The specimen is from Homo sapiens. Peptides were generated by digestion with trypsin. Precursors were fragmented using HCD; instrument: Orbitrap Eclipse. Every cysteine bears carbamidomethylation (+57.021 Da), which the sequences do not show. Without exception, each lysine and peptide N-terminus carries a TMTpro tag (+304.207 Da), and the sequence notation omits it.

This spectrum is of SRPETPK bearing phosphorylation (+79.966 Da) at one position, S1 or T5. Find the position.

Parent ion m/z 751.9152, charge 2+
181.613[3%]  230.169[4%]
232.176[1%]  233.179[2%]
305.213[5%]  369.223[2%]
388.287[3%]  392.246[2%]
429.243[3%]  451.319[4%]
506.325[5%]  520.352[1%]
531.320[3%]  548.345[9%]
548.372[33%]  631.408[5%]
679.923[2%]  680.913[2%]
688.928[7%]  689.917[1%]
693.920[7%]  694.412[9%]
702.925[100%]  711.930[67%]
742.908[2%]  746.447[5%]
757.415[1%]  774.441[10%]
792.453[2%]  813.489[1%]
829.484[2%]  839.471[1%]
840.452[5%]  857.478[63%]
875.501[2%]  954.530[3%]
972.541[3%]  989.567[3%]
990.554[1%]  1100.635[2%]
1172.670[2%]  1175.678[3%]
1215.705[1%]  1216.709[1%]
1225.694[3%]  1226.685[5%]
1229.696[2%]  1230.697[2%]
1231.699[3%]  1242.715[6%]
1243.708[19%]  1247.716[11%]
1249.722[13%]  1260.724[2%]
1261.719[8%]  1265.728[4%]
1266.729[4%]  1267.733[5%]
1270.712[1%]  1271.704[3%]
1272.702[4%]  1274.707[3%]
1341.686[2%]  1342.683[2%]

It is T5, and not S1, that fits b1 at 392.246, b2 at 548.345 and b4 at 774.441. Localized to T5: SRPET(+79.97)PK.

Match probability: 0.99
Fragment annotation: precursor-H3PO4++ at 702.925 | b5-H3PO4 at 857.478 | y2 at 548.372 | b4 at 774.441 | b2 at 548.345 | tag ion at 305.213 | a4 at 746.447 | y3-H3PO4 at 631.408 | y1 at 451.319 | b5-H3PO4++ at 429.243 | b2-NH3 at 531.320 | b6-H3PO4 at 954.530 | precursor-H2O++ at 742.908 | b1 at 392.246 | b4-NH3 at 757.415 | a2 at 520.352